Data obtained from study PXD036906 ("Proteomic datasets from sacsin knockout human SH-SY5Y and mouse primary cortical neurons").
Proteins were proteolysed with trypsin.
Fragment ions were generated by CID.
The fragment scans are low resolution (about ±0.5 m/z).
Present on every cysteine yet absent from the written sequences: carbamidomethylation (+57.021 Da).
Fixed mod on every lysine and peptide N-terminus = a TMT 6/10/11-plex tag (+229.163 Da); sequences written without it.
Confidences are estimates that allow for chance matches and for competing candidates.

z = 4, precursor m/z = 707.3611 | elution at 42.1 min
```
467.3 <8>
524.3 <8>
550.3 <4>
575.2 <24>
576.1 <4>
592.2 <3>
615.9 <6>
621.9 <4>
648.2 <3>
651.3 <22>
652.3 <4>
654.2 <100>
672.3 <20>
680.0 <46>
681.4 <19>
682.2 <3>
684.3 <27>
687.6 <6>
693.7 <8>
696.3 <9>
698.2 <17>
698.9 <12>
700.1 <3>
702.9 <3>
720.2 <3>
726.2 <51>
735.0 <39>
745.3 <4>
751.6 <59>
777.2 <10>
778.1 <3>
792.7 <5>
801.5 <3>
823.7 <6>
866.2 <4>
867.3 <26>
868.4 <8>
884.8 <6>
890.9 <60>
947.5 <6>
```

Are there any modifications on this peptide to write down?
No, none to report.

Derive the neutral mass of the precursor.
2825.415 Da [(m/z − 1.00728) × 4].

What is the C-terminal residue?
K = lysine.

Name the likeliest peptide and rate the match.
ETDSDRNPVDKEDTDTSSK
Chance of being right: 99%

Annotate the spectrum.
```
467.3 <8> b6++
524.3 <8> n/a
550.3 <4> y3
575.2 <24> b3
576.1 <4> b3 isotope
592.2 <3> n/a
615.9 <6> n/a
621.9 <4> n/a
648.2 <3> n/a
651.3 <22> y4
652.3 <4> y4 isotope
654.2 <100> b13+++
672.3 <20> n/a
680.0 <46> b10++
681.4 <19> n/a
682.2 <3> n/a
684.3 <27> y14+++
687.6 <6> n/a
693.7 <8> n/a
696.3 <9> n/a
698.2 <17> n/a
698.9 <12> n/a
700.1 <3> n/a
702.9 <3> n/a
720.2 <3> n/a
726.2 <51> b15+++
735.0 <39> y9++
745.3 <4> n/a
751.6 <59> y16+++
777.2 <10> b5
778.1 <3> b5 isotope
792.7 <5> n/a
801.5 <3> n/a
823.7 <6> n/a
866.2 <4> n/a
867.3 <26> y6
868.4 <8> y6 isotope
884.8 <6> n/a
890.9 <60> y12++
947.5 <6> y13++
```